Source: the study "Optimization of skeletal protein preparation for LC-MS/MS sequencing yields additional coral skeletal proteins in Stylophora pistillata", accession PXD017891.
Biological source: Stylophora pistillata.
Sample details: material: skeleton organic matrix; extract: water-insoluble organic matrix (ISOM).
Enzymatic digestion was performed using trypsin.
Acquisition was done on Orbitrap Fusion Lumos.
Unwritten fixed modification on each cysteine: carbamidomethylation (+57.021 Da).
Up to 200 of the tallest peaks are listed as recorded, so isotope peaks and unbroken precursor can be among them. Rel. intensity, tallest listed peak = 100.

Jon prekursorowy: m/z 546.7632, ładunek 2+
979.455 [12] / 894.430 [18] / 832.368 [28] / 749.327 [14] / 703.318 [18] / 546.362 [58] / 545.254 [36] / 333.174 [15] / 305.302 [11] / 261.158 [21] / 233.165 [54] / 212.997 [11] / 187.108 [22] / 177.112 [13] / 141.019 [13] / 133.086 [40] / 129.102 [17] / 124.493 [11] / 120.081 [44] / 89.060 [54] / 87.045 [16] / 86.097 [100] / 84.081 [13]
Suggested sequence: IFEASPN[Deamidated]GEK
Probability correct: 75%
Other candidates: another sequence or form, 25%
Measured neutral mass: 1091.512 Da
Fragment annotation:
- 333.174: y3+
- 703.318: y7+
- 832.368: y8+
- 979.455: y9+
- 261.158: b2+
- 129.102: y1-H2O+
- 233.165: a2+
- 84.081: imm(K-NH3)
- 86.097: imm(L/I)
- 120.081: imm(F)